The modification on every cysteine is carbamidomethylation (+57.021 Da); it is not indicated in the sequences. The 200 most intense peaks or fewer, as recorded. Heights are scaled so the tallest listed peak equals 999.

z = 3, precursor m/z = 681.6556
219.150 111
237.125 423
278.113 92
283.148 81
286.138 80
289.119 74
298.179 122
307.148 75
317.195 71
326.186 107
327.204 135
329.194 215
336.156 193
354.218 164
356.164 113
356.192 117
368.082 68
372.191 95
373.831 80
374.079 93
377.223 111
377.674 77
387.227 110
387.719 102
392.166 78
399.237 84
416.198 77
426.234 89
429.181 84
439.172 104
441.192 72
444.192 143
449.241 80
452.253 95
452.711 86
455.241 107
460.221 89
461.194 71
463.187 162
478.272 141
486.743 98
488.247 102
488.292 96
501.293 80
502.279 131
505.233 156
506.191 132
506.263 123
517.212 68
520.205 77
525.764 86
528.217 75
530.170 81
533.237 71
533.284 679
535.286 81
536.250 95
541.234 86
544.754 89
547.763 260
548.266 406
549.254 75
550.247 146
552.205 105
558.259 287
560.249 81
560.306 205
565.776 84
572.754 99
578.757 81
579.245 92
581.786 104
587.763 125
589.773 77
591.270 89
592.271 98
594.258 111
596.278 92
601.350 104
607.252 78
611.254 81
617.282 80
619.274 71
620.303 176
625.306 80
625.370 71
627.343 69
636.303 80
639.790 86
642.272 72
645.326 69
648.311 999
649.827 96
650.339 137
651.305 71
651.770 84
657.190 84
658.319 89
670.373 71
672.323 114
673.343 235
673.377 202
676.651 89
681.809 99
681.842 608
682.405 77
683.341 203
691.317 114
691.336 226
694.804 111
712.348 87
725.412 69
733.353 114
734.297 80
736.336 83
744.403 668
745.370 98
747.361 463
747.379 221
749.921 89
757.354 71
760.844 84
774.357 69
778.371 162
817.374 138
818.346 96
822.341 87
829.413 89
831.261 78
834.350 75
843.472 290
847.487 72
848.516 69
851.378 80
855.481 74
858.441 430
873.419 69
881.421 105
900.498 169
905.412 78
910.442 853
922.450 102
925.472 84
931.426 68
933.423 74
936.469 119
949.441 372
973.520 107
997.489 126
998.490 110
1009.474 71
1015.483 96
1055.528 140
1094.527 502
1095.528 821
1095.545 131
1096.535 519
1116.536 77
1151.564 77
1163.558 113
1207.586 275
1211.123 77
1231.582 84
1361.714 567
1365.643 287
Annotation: 329.19 y3, 533.28 y5, 648.31 y6, 747.38 y7, 910.44 y8, 997.49 y9, 1094.53 y10, 547.76 y10²⁺, 336.16 b3, 506.26 b5, 620.30 b6, 691.34 b7, 778.37 b8, 949.44 b10, 596.28 y11-NH3²⁺, 760.84 y15-NH3²⁺, 881.42 y18-NH3²⁺, 488.25 b5-H2O, 673.34 b7-H2O, 817.37 b9-H2O, 931.43 b10-H2O, 237.13 a2, 356.19 internal AAVN, 998.49 y9 iso1
Best match: TYAAVNASGNPSYVDGFGPR (almost certain, 99%)
Modified residues: none
Elemental formula: C90H131N25O30
Calculated monoisotopic mass: 2041.9494 Da
Precursor mass error: -2.2 ppm
Matched intensity: 27%
Cleavages seen: 12 of 19
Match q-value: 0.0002
Source protein: Acetylornithine aminotransferase 2 (argD2, Q9A652)
Precursor neutral mass: 2041.945 Da
Stretches of unproven order: T1-A3, A4-V5, G9-N10, G16-F17, G18-R20
Probably mixed in: LSDM(ox)GVAMGLQPK, 2+, precursor 681.84. Ions: 463.19 b4, 520.21 b5, 619.27 b6, 744.40 y7, 843.47 y8, 900.50 y9

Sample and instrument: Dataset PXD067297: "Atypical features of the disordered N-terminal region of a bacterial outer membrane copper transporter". Species of origin: Caulobacter vibrioides NA1000. Sample conditions: strain: NA1000; medium: PYE. Digestion of the proteins employed trypsin. Spectra from timsTOF Pro.